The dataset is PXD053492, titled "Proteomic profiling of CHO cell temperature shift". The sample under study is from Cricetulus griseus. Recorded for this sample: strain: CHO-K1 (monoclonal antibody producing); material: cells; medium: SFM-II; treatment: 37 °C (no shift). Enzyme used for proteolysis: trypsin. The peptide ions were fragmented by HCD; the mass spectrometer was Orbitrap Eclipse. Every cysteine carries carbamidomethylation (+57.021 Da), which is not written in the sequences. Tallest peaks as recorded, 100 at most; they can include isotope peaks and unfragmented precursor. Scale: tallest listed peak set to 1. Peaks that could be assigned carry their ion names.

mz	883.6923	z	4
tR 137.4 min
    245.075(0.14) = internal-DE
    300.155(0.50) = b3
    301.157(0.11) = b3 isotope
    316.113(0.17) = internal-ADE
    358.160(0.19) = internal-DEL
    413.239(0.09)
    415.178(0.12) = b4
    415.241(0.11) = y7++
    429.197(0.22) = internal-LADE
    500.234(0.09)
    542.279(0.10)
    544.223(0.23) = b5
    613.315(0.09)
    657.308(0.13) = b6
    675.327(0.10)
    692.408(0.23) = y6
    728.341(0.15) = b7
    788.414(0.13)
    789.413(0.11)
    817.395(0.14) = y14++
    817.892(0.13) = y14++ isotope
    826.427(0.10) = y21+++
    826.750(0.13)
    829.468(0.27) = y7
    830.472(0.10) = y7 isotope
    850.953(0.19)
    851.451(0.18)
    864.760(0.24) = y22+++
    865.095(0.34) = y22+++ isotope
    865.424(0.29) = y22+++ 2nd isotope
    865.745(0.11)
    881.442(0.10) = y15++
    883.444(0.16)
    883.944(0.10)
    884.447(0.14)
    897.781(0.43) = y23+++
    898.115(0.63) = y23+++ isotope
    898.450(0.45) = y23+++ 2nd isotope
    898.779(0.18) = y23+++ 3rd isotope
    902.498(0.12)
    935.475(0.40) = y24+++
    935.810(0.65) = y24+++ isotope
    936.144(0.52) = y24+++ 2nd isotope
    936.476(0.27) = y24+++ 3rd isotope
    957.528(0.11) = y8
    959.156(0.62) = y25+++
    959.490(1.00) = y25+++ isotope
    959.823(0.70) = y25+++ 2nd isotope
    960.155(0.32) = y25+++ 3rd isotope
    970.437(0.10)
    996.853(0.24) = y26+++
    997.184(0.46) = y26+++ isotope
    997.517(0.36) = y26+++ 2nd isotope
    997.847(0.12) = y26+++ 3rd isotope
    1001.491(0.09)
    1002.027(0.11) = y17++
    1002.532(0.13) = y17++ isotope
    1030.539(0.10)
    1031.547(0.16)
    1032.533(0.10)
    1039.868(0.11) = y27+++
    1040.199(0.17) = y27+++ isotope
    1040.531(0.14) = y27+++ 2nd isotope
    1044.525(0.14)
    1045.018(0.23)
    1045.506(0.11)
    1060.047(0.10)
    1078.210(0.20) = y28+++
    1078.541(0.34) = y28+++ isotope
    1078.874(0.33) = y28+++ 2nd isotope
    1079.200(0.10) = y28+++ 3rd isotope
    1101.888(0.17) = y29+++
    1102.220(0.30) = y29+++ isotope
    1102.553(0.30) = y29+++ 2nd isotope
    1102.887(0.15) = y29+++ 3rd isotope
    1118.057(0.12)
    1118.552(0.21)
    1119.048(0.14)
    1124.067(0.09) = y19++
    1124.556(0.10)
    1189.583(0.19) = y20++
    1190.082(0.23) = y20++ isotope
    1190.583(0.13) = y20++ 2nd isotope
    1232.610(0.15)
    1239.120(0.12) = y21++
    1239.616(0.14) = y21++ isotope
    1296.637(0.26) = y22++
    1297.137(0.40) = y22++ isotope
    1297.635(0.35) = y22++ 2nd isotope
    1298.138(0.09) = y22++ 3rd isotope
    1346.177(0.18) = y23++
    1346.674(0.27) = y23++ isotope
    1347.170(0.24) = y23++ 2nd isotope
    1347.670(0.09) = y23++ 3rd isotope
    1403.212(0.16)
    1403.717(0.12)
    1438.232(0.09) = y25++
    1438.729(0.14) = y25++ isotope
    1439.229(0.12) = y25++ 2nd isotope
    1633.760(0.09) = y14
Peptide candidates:
1. DLADELALVDVMEDKLKGEMMDLQHGSLFLR (prob. 99%)
Formula: C153H251N39O50S3; Error: -1.6 ppm; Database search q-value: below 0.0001; Order taken from the database: D1-L2, E13-D14, K15-L16, G18-L23, G26-R31